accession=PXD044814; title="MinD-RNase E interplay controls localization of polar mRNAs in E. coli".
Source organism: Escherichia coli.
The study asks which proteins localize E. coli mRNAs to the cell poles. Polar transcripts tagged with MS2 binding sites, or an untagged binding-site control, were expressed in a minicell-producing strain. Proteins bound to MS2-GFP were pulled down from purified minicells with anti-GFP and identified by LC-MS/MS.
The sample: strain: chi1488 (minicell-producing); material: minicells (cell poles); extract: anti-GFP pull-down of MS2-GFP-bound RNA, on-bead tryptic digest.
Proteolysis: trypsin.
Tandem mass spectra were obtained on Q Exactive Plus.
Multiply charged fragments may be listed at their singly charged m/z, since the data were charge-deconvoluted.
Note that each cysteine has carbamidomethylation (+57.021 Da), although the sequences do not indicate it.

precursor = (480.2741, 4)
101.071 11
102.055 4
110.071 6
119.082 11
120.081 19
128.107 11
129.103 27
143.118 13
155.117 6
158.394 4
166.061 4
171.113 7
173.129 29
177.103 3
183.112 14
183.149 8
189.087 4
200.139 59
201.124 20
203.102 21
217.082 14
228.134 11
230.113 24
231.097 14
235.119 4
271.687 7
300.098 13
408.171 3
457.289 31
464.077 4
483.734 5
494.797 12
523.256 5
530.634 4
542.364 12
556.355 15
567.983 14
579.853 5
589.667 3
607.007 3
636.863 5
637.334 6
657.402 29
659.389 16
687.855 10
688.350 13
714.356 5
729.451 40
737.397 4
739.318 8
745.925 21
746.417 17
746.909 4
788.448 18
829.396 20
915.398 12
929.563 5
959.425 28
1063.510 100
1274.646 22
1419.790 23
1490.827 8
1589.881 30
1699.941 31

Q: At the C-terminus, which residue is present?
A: R = arginine.

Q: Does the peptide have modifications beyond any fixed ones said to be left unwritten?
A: No, none to report.

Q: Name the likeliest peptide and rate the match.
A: VTQVAFDKTGTLTVGKPR
Conf.: 99%

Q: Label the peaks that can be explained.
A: 101.071 imm(Q); 120.081 imm(F); 173.129 a2; 183.112 b2-18; 201.124 b2; 457.289 y4; 530.634 y15^3; 556.355 y5; 607.007 y17^3; 636.863 y12^2; 657.402 y6; 737.397 y14-17^2; 745.925 y14^2; 1419.790 y13; 1490.827 y14; 1589.881 y15; 1699.941 y16-18

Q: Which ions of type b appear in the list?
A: b2.

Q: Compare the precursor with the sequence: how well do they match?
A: Calculation gives m/z 480.2744, hence an error of -0.6 ppm.

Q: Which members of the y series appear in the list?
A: y4, y5, y6, y12, y13, y14, y15 and y17.

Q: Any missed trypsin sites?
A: Cleavage did not occur after K8; the total is 1.